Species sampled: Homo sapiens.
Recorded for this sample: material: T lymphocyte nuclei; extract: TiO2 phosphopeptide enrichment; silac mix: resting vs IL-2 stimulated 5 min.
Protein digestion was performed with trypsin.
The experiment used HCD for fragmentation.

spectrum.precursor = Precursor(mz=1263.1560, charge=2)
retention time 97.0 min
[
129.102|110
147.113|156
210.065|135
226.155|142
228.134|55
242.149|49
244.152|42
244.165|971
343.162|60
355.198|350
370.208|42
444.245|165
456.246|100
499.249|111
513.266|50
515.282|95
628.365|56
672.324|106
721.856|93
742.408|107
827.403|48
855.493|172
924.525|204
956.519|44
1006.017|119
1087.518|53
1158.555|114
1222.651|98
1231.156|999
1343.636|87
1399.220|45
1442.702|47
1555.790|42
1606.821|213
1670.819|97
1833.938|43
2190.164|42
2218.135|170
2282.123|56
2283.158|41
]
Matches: {"AAVAGEDGRM(ox)IAGQVLDINLAAEPK": "high, 99%"}
Modified residues: oxidation on M10 | Precursor error: +0.8 ppm | Explained intensity: 92% | Cleavages seen: 17 of 24 | Protein: Heterogeneous nuclear ribonucleoproteins C1/C2 (HNRNPC, P07910) | Organism: Homo sapiens | Precursor neutral mass: 2524.297 Da | Residues the ladder does not order: A1-V3, A4-G5, G8-R9, M10-I11, G13-Q14, A22-E23
Annotated peaks:
mz,ion
129.102,y1-H2O
147.113,y1
226.155,y2-H2O
228.134,int(QV)
242.149,b3
244.165,y2
343.162,int(DIN)
355.198,y3-H2O
370.208,b5
444.245,y4
456.246,int(QVLD)
499.249,b6
515.282,y5
628.365,y6
672.324,b14 2+
721.856,b15 2+
742.408,y7
827.403,b9
855.493,y8
924.525,y18-CH4SO 2+
956.519,y18 2+
1006.017,b20 2+
1087.518,b11
1158.555,b12
1231.156,p-CH4SO 2+
1343.636,b14
1442.702,b15
1555.790,b16
1606.821,b17-CH4SO
1670.819,b17
1833.938,b19-CH4SO
2218.135,b23-CH4SO
2282.123,b23